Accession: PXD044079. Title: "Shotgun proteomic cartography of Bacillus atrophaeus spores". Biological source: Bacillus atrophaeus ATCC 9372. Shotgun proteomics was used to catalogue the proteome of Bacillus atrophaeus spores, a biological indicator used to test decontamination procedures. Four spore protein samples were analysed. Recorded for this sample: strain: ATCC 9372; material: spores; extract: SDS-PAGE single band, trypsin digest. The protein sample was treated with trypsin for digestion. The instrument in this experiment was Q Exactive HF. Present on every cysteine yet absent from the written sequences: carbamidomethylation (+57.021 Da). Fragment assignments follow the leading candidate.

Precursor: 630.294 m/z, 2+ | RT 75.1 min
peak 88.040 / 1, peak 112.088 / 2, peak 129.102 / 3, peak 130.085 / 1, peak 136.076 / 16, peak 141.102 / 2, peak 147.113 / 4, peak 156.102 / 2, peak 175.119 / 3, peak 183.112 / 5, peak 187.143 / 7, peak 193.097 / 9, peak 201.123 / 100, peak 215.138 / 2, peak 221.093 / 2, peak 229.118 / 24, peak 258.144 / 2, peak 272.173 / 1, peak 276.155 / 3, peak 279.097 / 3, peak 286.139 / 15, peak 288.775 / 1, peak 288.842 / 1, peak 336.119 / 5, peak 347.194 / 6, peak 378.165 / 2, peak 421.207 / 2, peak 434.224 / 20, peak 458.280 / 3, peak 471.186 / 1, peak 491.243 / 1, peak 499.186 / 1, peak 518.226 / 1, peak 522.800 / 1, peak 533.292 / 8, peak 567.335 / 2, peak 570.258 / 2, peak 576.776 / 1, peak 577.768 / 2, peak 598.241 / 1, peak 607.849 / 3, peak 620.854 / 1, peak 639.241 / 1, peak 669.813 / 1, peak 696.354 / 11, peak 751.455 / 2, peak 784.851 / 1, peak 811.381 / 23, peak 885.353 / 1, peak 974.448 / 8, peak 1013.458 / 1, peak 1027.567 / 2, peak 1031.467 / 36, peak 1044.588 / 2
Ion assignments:
147.113: y1
276.155: y2
347.194: y3
434.224: y4
533.292: y5
696.354: y6
811.381: y7
974.448: y8
1031.467: y9
229.118: b2
286.139: b3
129.102: y1-H2O
130.085: y1-NH3
1013.458: y9-H2O
88.040: a1
201.123: a2
258.144: a3
193.097: internal GY-CO
221.093: internal GY
279.097: internal YD
336.119: internal GYD
378.165: internal DYV
421.207: internal YVSA
136.076: imm(Y)
Assignment: DLGYDYVSAEK [99%]
Modified residues: none; Matched intensity: 84%; Bond coverage: 9 of 10; Protein match: Alanine dehydrogenase (BATR1942_13785, A0ABM5M0W5); Protein positions: 357-367; Protein's organism: Bacillus atrophaeus; Observed mass: 1258.573 Da; Order not fixed by the main ion series: D1-L2